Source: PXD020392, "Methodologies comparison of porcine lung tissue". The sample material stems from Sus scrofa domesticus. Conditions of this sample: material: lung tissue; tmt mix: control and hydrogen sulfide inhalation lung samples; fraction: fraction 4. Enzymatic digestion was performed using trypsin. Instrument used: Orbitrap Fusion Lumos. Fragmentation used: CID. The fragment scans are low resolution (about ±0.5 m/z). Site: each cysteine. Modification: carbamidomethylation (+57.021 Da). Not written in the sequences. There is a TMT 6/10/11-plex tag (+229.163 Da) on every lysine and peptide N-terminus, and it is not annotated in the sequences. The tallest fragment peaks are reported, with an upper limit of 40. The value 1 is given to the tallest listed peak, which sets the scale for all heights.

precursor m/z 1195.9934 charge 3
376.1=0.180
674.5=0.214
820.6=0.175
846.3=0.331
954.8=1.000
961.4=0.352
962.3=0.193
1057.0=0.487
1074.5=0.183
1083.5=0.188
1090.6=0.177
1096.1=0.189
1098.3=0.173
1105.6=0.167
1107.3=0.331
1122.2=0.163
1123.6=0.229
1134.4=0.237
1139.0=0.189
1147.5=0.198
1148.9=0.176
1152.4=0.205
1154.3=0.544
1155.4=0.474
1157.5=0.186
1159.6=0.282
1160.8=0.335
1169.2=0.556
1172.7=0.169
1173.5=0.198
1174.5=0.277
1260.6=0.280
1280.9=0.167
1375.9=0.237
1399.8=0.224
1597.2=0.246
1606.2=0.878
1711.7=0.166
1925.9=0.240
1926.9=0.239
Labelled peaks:
| m/z | ion |
|---|---|
| 954.8 | b16-H2O²⁺ |
| 1606.2 | b28²⁺ |
| 1057.0 | b17²⁺ |
| 961.4 | y7 |
| 846.3 | y6 |
| 1107.3 | b18²⁺ |
| 1260.6 | y10 |
| 1925.9 | b16 |
| 1926.9 | b16 13C |
| 1399.8 | b11 |
| 674.5 | y4 |
| 962.3 | y7 13C |
| 1083.5 | b8 |
| 1074.5 | y8 |
| 376.1 | y1 |
| 1098.3 | b18-H2O²⁺ |
| 1711.7 | b14 |
ID: NALLQSNLSQTQLATIWTLADIDGDGQLK, probability 0.90
Modified residues: only the fixed ones; Molecular formula: C152[13C]8H263N39[15N]2O51; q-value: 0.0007; Precursor neutral mass: 3584.958 Da